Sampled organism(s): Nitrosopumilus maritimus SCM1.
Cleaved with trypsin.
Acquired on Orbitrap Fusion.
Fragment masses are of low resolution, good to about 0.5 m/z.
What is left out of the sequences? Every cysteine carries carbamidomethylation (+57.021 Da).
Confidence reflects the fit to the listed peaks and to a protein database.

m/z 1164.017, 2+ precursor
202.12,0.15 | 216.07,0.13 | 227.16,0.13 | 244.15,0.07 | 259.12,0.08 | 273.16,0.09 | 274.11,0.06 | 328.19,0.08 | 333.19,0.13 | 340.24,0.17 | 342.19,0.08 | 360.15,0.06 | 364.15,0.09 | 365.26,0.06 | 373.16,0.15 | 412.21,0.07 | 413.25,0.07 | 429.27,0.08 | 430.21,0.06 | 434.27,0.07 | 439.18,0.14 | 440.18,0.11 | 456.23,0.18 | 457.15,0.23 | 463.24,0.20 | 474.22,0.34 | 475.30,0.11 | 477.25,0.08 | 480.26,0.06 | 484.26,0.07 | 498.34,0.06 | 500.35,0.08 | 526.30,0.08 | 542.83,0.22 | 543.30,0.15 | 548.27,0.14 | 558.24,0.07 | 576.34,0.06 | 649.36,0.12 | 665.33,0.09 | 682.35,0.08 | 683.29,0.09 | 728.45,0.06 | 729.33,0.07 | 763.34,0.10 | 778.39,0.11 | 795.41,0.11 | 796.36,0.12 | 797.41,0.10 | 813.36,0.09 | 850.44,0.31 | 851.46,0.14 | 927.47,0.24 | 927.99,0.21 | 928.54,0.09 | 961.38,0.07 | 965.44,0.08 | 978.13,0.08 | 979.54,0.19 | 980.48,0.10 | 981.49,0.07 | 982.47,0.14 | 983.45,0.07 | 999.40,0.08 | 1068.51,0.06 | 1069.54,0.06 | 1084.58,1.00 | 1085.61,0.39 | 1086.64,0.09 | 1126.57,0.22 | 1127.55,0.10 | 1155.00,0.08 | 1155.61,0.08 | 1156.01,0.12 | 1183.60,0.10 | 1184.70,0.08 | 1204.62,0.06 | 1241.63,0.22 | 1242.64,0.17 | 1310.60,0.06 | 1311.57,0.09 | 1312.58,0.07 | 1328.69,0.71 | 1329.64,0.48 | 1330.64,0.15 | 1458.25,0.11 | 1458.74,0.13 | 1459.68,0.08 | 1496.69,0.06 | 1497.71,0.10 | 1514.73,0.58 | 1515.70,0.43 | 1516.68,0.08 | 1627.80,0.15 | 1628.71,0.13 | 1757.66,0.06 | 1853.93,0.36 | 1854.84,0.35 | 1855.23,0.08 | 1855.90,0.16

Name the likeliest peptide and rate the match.
NSGNTPELWSDFESNTNTWK
Confidence: very strong
Also possible: none

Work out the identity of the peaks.
y11+ at 1328.69, y12+ at 1514.73, y11+ 13C at 1329.64, y12+ 13C at 1515.70, y15+ at 1853.93, y15+ 13C at 1854.84, b5+ at 474.22, y7+ at 850.44, y15++ at 927.47, b5-NH3+ at 457.15, y9+ at 1126.57, y10+ at 1241.63, y8+ at 979.54, b5-H2O+ at 456.23, y10+ 13C at 1242.64, a6+ at 543.30, b2+ at 202.12, b4+ at 373.16, y13+ at 1627.80, b9-NH3+ at 982.47, y7+ 13C at 851.46, y4+ at 548.27, y2+ at 333.19, y13+ 13C at 1628.71, b8-NH3+ at 796.36, y5+ at 649.36, b5+ 13C at 475.30, b8-H2O+ at 795.41, b11-H2O+ at 1183.60, y6+ at 763.34, y8+ 13C at 980.48, y9+ 13C at 1127.55, y12-NH3+ at 1497.71, y11-NH3+ at 1311.57, b8+ at 813.36, b7-NH3+ at 683.29, b9+ at 999.40, b3+ at 259.12, b11-H2O+ 13C at 1184.70, b7-H2O+ at 682.35, y16++ at 978.13, parent-H2O++ at 1155.00, y3+ at 434.27, y11-NH3+ 13C at 1312.58, b9-NH3+ 13C at 983.45, y11-H2O+ at 1310.60, b10-NH3+ at 1069.54, y12-H2O+ at 1496.69, b10-H2O+ at 1068.51